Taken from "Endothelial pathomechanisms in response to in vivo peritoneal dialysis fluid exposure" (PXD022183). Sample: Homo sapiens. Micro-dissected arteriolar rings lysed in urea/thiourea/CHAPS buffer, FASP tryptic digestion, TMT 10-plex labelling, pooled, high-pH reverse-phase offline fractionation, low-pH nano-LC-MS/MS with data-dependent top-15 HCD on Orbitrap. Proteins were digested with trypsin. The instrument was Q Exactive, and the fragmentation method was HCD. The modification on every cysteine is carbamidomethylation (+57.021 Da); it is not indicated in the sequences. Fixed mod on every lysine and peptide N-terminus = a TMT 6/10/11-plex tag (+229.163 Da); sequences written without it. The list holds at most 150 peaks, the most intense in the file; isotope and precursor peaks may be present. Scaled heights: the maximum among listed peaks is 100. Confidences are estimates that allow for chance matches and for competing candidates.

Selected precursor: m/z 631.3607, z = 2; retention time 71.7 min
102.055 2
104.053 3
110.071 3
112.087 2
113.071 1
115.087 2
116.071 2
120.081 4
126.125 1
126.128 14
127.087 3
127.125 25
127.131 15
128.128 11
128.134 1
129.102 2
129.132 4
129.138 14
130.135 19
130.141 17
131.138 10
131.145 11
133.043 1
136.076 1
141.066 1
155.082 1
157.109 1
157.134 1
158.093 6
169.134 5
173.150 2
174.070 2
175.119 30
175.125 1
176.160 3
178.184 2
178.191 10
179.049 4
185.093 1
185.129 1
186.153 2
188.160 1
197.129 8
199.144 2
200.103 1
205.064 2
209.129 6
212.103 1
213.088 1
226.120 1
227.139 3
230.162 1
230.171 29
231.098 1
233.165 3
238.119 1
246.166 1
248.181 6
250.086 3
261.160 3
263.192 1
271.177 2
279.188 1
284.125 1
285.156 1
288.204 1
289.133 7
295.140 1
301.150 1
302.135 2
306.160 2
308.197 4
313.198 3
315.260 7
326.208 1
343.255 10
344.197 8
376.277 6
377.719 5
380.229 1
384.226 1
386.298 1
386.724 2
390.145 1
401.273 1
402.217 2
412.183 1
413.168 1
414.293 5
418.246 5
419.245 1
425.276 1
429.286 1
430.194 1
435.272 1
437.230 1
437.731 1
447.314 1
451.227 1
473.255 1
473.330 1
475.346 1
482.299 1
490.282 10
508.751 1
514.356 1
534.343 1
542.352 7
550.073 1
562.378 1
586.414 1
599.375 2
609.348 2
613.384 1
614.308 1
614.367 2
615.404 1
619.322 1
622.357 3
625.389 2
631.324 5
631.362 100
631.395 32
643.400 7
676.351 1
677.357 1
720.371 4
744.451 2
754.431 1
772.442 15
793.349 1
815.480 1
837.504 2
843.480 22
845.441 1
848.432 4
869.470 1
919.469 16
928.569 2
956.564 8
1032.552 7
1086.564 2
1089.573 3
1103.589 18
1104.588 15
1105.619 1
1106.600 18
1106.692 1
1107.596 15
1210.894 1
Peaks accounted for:
175.119,y1 +R
306.160,y2 +M
490.282,y4 +AL
619.322,y5 +E
720.371,y6 +T
848.432,y7 +Q
919.469,y8 +A
343.255,b1 +L
414.293,b2 +A
542.352,b3 +Q
643.400,b4 +T
772.442,b5 +E
843.480,b6 +A
956.564,b7 +L
157.109,y1-H2O
158.093,y1-NH3
289.133,y2-NH3
402.217,y3-NH3
473.255,y4-NH3
625.389,b4-H2O
754.431,b5-H2O
315.260,a1
386.298,a2
514.356,a3
615.404,a4
744.451,a5
815.480,a6
928.569,a7
622.357,p-H2O++
631.362,p++
157.134,int(AL-CO)
185.129,int(AL)
200.103,int(AQ)
213.088,int(TE-H2O)
231.098,int(TE)
284.125,int(TEA-H2O)
301.150,int(AQT)
302.135,int(TEA)
430.194,int(AQTE)
102.055,imm(E)
104.053,imm(M)
112.087,imm(R-NH3)
230.171,whole tag
126.125,reporter
126.128,reporter
127.125,reporter
127.131,reporter
128.128,reporter
128.134,reporter
129.132,reporter
129.138,reporter
130.135,reporter
130.141,reporter
131.138,reporter
131.145,reporter
Leading candidate: LAQTEALMR
Confidence in the match: 99%
Modified residues: only the fixed ones
Molecular formula: C51[13C]4H97N14[15N]O16S
Monoisotopic mass: 1260.7063 Da
Precursor error: +0.4 ppm
Organism: Homo sapiens
Neutral mass: 1260.707 Da